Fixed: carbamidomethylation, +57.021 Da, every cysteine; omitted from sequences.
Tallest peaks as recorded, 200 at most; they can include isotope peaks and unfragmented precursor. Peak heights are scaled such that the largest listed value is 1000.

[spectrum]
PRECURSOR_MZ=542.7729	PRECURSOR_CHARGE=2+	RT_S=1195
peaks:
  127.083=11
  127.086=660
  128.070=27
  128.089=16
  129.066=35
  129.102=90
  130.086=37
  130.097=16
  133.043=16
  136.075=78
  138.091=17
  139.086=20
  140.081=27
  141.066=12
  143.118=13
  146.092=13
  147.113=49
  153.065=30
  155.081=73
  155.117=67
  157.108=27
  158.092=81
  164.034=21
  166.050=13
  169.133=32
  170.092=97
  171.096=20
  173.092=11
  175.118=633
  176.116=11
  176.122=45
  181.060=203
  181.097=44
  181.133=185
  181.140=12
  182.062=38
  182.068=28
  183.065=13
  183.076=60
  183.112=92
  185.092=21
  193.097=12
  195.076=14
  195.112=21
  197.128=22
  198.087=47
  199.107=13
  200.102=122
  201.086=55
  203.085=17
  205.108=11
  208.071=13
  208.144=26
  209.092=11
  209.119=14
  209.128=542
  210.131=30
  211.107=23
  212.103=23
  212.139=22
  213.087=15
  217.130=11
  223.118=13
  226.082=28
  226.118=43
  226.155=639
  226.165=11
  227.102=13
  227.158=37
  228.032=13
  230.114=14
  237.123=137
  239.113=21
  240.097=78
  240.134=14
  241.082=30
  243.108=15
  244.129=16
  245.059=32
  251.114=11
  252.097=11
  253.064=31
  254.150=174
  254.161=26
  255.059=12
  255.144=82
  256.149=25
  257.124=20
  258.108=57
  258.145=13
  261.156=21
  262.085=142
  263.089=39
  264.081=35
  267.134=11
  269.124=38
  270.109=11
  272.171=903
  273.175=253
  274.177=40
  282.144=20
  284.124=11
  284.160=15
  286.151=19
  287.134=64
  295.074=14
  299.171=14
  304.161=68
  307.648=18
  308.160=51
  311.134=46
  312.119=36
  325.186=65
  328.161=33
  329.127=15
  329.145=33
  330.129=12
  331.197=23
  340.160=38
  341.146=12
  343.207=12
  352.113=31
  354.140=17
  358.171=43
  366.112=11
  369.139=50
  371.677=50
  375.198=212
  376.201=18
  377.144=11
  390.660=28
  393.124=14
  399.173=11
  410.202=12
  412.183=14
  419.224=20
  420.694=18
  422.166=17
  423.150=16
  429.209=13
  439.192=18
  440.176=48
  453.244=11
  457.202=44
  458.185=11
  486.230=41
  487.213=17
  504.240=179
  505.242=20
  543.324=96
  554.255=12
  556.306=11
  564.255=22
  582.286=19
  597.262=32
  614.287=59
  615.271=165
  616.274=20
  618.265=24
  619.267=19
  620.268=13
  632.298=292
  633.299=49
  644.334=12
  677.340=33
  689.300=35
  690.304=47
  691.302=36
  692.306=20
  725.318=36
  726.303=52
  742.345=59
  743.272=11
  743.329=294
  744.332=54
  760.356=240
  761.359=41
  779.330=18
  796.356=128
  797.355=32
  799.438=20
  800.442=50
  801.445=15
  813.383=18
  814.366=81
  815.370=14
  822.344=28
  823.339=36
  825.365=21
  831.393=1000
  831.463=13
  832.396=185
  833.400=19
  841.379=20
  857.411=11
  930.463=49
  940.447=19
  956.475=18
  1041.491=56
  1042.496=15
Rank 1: [Delta:H(2)C(2)]-QVAQQEAER, 0.90
Modifications: an acetaldehyde adduct on the N-terminus
Monoisotopic mass: 1083.5309 Da
Precursor error: +0.3 ppm
Protein match: Prohibitin 1 (PHB1, P35232)
Protein positions: 187-195
Ions assigned:
175.118	y1
304.161	y2
375.198	y3
504.240	y4
632.298	y5
760.356	y6
831.393	y7
930.463	y8
155.081	b1
254.150	b2
325.186	b3
453.244	b4
157.108	y1-H2O
158.092	y1-NH3
286.151	y2-H2O
287.134	y2-NH3
358.171	y3-NH3
486.230	y4-H2O
487.213	y4-NH3
614.287	y5-H2O
615.271	y5-NH3
307.648	y5-H2O^2+
742.345	y6-H2O
743.329	y6-NH3
371.677	y6-H2O^2+
813.383	y7-H2O
814.366	y7-NH3
237.123	b2-NH3
308.160	b3-NH3
127.086	a1
226.155	a2
173.092	internal-EA-CO
183.076	internal-EA-H2O
200.102	internal-AQ
201.086	internal-EA
230.114	internal-QE-CO
240.097	internal-QE-H2O
257.124	internal-QQ
258.108	internal-QE
299.171	internal-VAQ
311.134	internal-QEA-H2O
312.119	internal-EAE-H2O
328.161	internal-AQQ
329.145	internal-QEA
330.129	internal-EAE
457.202	internal-AQQE
458.185	internal-QEAE
128.089	a1 isotope
176.122	y1 isotope
227.158	a2 isotope
376.201	y3 isotope
505.242	y4 isotope
616.274	y5-NH3 isotope
633.299	y5 isotope
744.332	y6-NH3 isotope
761.359	y6 isotope
815.370	y7-NH3 isotope
832.396	y7 isotope
833.400	y7 2nd isotope

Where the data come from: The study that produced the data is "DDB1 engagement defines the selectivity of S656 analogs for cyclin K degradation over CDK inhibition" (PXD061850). The sample originates from Homo sapiens. Conditions of this sample: strain: OCI-AML5; material: cells. Proteolysis: trypsin. Acquisition: HCD on Q Exactive HF.